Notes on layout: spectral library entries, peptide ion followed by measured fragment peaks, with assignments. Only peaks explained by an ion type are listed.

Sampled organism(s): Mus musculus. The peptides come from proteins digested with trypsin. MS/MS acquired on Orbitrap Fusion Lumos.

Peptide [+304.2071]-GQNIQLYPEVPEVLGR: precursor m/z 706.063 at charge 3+
m/z: 136.075 Int.: 215 [imm. Y] | m/z: 175.118 Int.: 118 [y1] |
m/z: 305.214 Int.: 238 [tag ion] | m/z: 326.170 Int.: 268 [internal PEV] |
m/z: 362.235 Int.: 99 [b1] | m/z: 444.292 Int.: 88 [y4] |
m/z: 490.294 Int.: 227 [b2] | m/z: 576.341 Int.: 51 [a3] |
m/z: 604.336 Int.: 986 [b3] | m/z: 670.387 Int.: 398 [y6] |
m/z: 689.425 Int.: 160 [a4] | m/z: 717.420 Int.: 282 [b4] |
m/z: 769.455 Int.: 174 [y7] | m/z: 817.481 Int.: 46 [a5] |
m/z: 845.478 Int.: 344 [b5] | m/z: 898.497 Int.: 94 [y8] |
m/z: 958.563 Int.: 91 [b6] | m/z: 995.550 Int.: 1000 [y9] |
m/z: 1158.614 Int.: 173 [y10] | m/z: 1271.697 Int.: 105 [y11]
Confidence in the match: 0.99

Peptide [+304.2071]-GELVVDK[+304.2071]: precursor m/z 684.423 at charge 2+
m/z: 305.214 Int.: 594 [tag ion] | m/z: 362.236 Int.: 129 [b1] |
m/z: 451.319 Int.: 1000 [y1] | m/z: 463.283 Int.: 101 [a2] |
m/z: 491.278 Int.: 411 [b2] | m/z: 566.346 Int.: 194 [y2] |
m/z: 576.367 Int.: 147 [a3] | m/z: 604.362 Int.: 457 [b3] |
m/z: 665.413 Int.: 219 [y3] | m/z: 675.435 Int.: 101 [a4] |
m/z: 703.430 Int.: 369 [b4] | m/z: 764.481 Int.: 109 [y4] |
m/z: 802.498 Int.: 132 [b5] | m/z: 917.524 Int.: 272 [b6]
Confidence in the match: 0.99

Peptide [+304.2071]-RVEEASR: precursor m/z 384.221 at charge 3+
m/z: 112.087 Int.: 289 [imm. R-NH3] | m/z: 158.092 Int.: 495 [y1-NH3] |
m/z: 175.119 Int.: 923 [y1] | m/z: 201.123 Int.: 82 [internal VE-CO] |
m/z: 229.118 Int.: 133 [internal VE] | m/z: 231.161 Int.: 103 [b1^2] |
m/z: 241.082 Int.: 76 [internal EE-H2O] | m/z: 245.124 Int.: 323 [y2-NH3] |
m/z: 259.092 Int.: 87 [internal EE] | m/z: 262.151 Int.: 155 [y2] |
m/z: 305.214 Int.: 236 [tag ion] | m/z: 316.161 Int.: 143 [y3-NH3] |
m/z: 333.188 Int.: 553 [y3] | m/z: 345.217 Int.: 87 [b3^2] |
m/z: 358.161 Int.: 117 [internal VEE] | m/z: 444.220 Int.: 166 [y4-H2O] |
m/z: 462.230 Int.: 514 [y4] | m/z: 543.357 Int.: 130 [b2-NH3] |
m/z: 573.262 Int.: 275 [y5-H2O] | m/z: 591.273 Int.: 613 [y5] |
m/z: 672.331 Int.: 85 [y6-H2O] | m/z: 690.341 Int.: 1000 [y6] |
m/z: 790.473 Int.: 165 [a4] | m/z: 818.468 Int.: 154 [b4] |
m/z: 1150.649 Int.: 97 [precursor]
Confidence in the match: 0.99

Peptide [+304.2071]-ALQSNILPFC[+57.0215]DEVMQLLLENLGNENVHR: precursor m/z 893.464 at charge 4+
m/z: 120.080 Int.: 53 [imm. F] | m/z: 175.118 Int.: 113 [y1] |
m/z: 202.082 Int.: 64 [internal SN] | m/z: 217.133 Int.: 106 [internal PF-CO] |
m/z: 245.128 Int.: 79 [internal PF] | m/z: 260.106 Int.: 38 [internal MQ] |
m/z: 276.064 Int.: 56 [internal C[+57.0215]D] | m/z: 305.214 Int.: 57 [tag ion] |
m/z: 312.177 Int.: 73 [y2] | m/z: 348.256 Int.: 39 [a1] |
m/z: 376.251 Int.: 406 [b1] | m/z: 405.107 Int.: 100 [internal C[+57.0215]DE] |
m/z: 405.158 Int.: 117 [internal PFC[+57.0215]] | m/z: 489.335 Int.: 596 [b2] |
m/z: 504.175 Int.: 73 [internal C[+57.0215]DEV] | m/z: 520.185 Int.: 212 [internal PFC[+57.0215]D] |
m/z: 525.288 Int.: 94 [y4] | m/z: 617.393 Int.: 598 [b3] |
m/z: 649.228 Int.: 263 [internal PFC[+57.0215]DE] | m/z: 686.414 Int.: 297 [b4-H2O] |
m/z: 704.425 Int.: 247 [b4] | m/z: 748.295 Int.: 205 [internal PFC[+57.0215]DEV] |
m/z: 768.373 Int.: 51 [y6] | m/z: 790.473 Int.: 111 [a5] |
m/z: 800.456 Int.: 170 [b5-H2O] | m/z: 818.468 Int.: 1000 [b5] |
m/z: 825.395 Int.: 288 [y7] | m/z: 903.557 Int.: 69 [a6] |
m/z: 931.552 Int.: 404 [b6] | m/z: 938.479 Int.: 139 [y8] |
m/z: 1035.495 Int.: 49 [y9-NH3] | m/z: 1044.634 Int.: 64 [b7] |
m/z: 1052.521 Int.: 278 [y9] | m/z: 1164.542 Int.: 64 [y10-NH3] |
m/z: 1181.563 Int.: 327 [y10] | m/z: 1277.623 Int.: 47 [y11-NH3] |
m/z: 1294.647 Int.: 376 [y11] | m/z: 1390.705 Int.: 51 [y12-NH3] |
m/z: 1407.730 Int.: 352 [y12] | m/z: 1520.814 Int.: 222 [y13] |
m/z: 1631.848 Int.: 57 [y14-NH3] | m/z: 1648.874 Int.: 133 [y14] |
m/z: 1779.912 Int.: 180 [y15] | m/z: 1878.979 Int.: 52 [y16]
Confidence in the match: 0.99

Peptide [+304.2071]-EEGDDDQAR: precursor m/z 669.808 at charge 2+
m/z: 112.087 Int.: 80 [imm. R-NH3] | m/z: 158.092 Int.: 92 [y1-NH3] |
m/z: 175.119 Int.: 508 [y1] | m/z: 229.129 Int.: 98 [y2-NH3] |
m/z: 246.156 Int.: 91 [y2] | m/z: 374.214 Int.: 1000 [y3] |
m/z: 434.257 Int.: 136 [b1] | m/z: 489.241 Int.: 546 [y4] |
m/z: 563.299 Int.: 175 [b2] | m/z: 604.268 Int.: 512 [y5] |
m/z: 735.346 Int.: 183 [b4] | m/z: 776.315 Int.: 213 [y7] |
m/z: 850.374 Int.: 178 [b5] | m/z: 905.357 Int.: 260 [y8] |
m/z: 965.400 Int.: 341 [b6] | m/z: 1093.459 Int.: 117 [b7]
Confidence in the match: 0.99